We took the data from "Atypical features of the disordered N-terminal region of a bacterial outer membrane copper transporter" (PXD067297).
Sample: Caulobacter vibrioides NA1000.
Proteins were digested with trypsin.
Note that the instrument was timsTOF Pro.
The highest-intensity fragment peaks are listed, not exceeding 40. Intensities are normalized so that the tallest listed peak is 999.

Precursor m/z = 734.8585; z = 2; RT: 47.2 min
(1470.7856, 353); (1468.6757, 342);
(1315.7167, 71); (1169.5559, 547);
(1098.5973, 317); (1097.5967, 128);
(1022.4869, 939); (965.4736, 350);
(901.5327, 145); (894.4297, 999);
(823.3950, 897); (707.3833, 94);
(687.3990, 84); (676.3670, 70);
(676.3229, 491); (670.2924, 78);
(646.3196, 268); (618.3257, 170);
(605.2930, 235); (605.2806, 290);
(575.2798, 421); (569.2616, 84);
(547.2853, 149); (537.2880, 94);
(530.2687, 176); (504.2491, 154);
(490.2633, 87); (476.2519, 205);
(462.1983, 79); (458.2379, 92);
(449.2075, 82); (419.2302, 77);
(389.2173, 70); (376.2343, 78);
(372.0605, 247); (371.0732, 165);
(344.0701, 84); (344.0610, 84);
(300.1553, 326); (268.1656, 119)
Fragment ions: y4 at 490.26 | y5 at 605.29 | y6 at 676.32 | y7 at 823.40 | y8 at 894.43 | y9 at 965.47 | y10 at 1022.49 | y11 at 1169.56 | b3 at 300.16 | b5 at 504.25 | b6 at 575.28 | b7 at 646.32 | a5 at 476.25 | a6 at 547.29 | a7 at 618.33 | internal-IFGA at 389.22
Call: ADIFGAAFADDLSR, 0.99
Mods: none
Chemical formula: C65H97N17O22
Bonds covered: 8 of 13
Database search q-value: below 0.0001
Measured neutral mass: 1467.702 Da